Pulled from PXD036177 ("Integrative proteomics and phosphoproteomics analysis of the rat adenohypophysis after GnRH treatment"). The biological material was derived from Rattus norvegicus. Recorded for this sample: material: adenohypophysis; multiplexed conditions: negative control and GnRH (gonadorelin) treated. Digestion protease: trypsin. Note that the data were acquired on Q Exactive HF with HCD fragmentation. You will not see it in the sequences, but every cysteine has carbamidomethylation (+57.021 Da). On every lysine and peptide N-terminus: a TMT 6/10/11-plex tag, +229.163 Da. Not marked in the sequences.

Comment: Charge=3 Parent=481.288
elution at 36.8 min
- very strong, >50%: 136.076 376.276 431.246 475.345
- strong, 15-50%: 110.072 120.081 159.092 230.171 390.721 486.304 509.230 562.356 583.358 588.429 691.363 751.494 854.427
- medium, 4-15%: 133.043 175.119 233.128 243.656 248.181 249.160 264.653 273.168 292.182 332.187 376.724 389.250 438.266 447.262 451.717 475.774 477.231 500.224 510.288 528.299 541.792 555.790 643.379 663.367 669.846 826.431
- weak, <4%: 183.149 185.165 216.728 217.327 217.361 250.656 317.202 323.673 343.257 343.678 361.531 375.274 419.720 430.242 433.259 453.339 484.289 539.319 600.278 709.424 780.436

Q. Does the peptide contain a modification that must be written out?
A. Nope.

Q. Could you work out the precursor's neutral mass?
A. The m/z less the proton mass (1.00728), all multiplied by 3, is 1440.842 Da.

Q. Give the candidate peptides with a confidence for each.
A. SNPYYIVK
Confidence: 0.99
Not ruled out: -

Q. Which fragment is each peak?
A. 136.076 immonium Y, 230.171 intact tag, 317.202 b1, 376.276 y1, 431.246 b2, 475.345 y2, 510.288 b3-H2O, 528.299 b3, 588.429 y3, 663.367 a4, 691.363 b4, 751.494 y4, 826.431 a5, 854.427 b5
Likely also present: LHYHLGCLDPPLTR, 4+, precursor 481.01. Ions: 175.119 y1, 389.250 y3, 486.304 y4, 583.358 y5, 643.379 b3, 780.436 b4